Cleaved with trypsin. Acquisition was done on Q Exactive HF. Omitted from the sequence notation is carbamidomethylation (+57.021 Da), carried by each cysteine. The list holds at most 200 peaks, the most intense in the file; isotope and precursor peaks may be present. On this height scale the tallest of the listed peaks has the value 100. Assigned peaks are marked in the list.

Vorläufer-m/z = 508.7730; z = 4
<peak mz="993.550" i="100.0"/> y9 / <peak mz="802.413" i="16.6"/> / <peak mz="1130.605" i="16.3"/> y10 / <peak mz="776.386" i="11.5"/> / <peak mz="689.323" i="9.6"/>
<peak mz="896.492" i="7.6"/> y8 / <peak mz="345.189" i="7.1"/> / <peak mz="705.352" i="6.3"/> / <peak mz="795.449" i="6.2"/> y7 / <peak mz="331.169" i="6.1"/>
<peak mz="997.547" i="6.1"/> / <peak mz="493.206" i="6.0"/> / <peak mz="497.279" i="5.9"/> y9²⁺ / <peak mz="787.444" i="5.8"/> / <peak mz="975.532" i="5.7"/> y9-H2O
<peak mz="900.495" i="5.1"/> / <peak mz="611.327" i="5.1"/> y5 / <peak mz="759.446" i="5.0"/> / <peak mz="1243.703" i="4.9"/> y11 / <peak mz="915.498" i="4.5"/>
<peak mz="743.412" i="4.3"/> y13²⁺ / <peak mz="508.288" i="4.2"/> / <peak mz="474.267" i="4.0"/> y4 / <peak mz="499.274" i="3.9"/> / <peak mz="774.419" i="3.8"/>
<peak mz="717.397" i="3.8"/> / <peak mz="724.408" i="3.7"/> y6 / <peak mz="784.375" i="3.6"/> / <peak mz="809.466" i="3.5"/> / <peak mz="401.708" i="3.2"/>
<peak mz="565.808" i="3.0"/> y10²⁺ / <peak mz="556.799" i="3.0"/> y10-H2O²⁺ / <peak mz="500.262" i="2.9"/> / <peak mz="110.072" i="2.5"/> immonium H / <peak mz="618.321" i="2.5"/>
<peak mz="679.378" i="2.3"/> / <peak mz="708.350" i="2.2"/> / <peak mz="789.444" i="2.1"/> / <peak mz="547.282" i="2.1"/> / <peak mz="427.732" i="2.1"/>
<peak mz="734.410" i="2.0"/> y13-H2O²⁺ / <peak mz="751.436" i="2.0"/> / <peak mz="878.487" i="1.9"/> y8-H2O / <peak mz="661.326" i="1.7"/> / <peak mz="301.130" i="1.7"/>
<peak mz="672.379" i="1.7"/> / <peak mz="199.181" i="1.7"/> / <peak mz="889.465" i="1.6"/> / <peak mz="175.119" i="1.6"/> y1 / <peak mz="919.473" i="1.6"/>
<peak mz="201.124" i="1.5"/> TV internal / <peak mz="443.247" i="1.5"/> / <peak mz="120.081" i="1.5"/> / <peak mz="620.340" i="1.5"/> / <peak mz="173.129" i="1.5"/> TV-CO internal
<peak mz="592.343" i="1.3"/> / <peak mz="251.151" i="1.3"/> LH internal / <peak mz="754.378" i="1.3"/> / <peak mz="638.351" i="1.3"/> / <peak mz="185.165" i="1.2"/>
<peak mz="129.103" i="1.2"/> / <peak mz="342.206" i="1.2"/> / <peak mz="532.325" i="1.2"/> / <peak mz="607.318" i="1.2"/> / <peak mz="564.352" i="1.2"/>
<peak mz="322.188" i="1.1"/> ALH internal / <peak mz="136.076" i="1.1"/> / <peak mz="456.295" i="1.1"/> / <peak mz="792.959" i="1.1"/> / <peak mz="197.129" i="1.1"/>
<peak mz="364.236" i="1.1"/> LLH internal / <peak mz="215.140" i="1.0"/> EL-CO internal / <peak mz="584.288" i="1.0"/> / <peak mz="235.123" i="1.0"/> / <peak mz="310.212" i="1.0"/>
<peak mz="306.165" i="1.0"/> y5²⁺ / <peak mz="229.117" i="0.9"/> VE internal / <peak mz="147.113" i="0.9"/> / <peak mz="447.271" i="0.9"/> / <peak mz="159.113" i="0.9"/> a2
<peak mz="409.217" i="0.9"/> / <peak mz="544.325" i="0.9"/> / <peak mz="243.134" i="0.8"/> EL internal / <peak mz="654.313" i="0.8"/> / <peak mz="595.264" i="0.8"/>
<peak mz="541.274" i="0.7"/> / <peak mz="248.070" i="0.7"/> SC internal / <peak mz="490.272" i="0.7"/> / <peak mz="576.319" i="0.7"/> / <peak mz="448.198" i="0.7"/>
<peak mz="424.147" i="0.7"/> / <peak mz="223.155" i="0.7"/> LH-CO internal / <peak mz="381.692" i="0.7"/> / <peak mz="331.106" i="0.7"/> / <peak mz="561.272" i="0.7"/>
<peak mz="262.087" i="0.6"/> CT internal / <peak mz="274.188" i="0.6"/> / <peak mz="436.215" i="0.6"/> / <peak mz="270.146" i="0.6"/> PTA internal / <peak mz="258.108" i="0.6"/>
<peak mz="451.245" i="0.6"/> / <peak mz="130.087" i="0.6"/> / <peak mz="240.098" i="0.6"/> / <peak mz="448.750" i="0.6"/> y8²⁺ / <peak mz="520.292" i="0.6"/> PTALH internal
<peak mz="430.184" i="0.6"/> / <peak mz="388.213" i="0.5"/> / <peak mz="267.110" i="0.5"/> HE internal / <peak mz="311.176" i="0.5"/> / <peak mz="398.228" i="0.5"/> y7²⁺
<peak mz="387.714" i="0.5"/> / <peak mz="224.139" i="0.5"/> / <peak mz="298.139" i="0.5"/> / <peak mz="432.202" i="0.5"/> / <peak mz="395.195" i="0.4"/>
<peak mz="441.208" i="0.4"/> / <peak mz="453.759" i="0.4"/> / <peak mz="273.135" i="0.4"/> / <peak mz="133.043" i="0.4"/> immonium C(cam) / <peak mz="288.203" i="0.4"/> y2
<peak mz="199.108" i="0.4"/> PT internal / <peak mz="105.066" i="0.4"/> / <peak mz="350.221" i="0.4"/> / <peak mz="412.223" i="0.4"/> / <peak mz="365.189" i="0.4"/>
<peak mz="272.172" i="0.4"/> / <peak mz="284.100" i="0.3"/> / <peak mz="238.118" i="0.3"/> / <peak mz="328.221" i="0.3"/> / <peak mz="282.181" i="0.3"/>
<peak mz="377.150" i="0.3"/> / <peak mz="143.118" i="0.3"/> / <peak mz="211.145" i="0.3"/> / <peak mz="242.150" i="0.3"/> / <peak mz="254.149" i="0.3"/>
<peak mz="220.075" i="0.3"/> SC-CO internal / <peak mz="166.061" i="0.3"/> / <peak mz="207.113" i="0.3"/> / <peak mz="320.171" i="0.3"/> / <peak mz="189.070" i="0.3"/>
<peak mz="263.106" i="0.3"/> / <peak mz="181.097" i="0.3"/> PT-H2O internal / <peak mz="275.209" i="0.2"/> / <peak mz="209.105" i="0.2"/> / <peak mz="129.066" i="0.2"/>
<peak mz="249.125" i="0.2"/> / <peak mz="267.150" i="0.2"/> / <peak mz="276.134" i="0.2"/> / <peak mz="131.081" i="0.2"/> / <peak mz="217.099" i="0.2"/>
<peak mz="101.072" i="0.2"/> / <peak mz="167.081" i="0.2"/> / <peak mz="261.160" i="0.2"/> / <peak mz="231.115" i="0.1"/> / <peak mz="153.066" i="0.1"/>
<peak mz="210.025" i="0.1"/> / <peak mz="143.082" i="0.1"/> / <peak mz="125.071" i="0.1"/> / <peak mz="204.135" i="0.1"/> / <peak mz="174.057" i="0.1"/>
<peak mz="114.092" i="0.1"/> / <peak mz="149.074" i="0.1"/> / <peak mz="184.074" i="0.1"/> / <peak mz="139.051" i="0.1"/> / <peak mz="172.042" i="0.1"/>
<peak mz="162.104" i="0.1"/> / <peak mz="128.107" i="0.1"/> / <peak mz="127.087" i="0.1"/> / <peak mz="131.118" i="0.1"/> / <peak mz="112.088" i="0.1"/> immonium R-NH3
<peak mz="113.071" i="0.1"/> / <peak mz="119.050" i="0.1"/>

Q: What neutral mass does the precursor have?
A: Neutral mass: 2031.063 Da; formula: (m/z − 1.00728) × 4.

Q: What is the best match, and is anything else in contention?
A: {"VSCTVELLHPTALHEGLR": "99%"}